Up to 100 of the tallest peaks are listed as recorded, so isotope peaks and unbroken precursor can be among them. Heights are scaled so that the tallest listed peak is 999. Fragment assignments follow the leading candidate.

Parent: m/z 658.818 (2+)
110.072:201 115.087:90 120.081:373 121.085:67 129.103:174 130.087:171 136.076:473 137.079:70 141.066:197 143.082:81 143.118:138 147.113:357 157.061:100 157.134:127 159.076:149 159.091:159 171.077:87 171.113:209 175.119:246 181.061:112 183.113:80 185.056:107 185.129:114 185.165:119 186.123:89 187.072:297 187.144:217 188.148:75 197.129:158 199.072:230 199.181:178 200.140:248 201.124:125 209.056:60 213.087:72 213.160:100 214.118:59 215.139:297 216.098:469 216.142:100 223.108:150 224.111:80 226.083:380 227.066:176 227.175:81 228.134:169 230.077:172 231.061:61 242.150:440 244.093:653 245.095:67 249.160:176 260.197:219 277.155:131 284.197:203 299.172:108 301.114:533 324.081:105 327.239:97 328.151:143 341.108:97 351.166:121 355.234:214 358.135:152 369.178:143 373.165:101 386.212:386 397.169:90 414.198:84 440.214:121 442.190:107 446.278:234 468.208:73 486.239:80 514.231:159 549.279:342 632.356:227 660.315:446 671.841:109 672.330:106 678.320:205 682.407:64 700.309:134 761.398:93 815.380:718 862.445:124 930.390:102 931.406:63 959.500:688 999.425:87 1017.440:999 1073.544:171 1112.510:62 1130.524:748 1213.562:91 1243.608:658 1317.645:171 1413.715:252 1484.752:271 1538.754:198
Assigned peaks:
147.113,y1+ +K
260.197,y2+ +I
446.278,y3+ +W
632.356,y4+ +W
761.398,y5+ +E
862.445,y6+ +T
959.500,y7+ +P
1073.544,y8+ +N
244.093,b2+ +NE
358.135,b3+ +N
129.103,y1-H2O+
130.087,y1-NH3+
226.083,b2-H2O+
227.066,b2-NH3+
341.108,b3-NH3+
216.098,a2+
328.151,int. PTE
514.231,int. PTEW
700.309,int. PTEWW
159.091,immonium W
245.095,b2+ 13C
Match: NENPTEWWIK
Confidence in the match: 0.99
Other possibilities: none in contention
Mods: none | Share of listed intensity explained: 25% | Bonds covered: 8 of 9 | Precursor neutral mass: 1315.621 Da

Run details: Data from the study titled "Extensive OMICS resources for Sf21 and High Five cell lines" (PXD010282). The study's record names Spodoptera frugiperda and Trichoplusia ni. Sample details: strain: Sf21; material: cells; extract: tryptic peptides, high pH reversed-phase prefractionated; method: MaxQuant Andromeda peak list, HCD FTMS. Enzyme used for proteolysis: trypsin. The peak lists were processed by MaxQuant, which moves fragments of known charge to their 1+ m/z.